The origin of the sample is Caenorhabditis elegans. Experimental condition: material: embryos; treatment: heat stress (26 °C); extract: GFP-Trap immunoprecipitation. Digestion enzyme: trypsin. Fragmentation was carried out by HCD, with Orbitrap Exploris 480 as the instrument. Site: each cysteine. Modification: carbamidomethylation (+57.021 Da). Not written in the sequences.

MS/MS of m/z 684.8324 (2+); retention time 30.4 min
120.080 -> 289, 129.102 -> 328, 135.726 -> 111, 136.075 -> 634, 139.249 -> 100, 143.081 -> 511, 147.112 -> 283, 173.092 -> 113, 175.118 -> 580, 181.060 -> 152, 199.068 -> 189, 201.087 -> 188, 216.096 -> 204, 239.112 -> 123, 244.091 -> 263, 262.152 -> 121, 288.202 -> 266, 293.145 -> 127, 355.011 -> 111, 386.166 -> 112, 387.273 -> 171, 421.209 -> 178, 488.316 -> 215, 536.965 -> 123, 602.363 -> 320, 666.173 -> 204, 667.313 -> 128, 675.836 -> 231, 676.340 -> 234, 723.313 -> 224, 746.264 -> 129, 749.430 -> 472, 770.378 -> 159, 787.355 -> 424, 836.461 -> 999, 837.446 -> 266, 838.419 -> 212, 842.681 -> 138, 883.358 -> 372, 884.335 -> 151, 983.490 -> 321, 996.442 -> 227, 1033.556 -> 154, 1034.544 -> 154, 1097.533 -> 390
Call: AAENM[+15.9949]SFNTVIR - high
Monoisotopic mass: 1367.6503 Da
Protein's organism: Caenorhabditis elegans
Order taken from the database: none
Fragment ions:
mz,ion
175.118,y1
288.202,y2
387.273,y3
488.316,y4
602.363,y5
749.430,y6
836.461,y7
983.490,y8
1097.533,y9
143.081,b2
386.166,b4
173.092,int(AE-CO)
201.087,int(AE)
216.096,int(NT)
244.091,int(EN)
120.080,Imm-F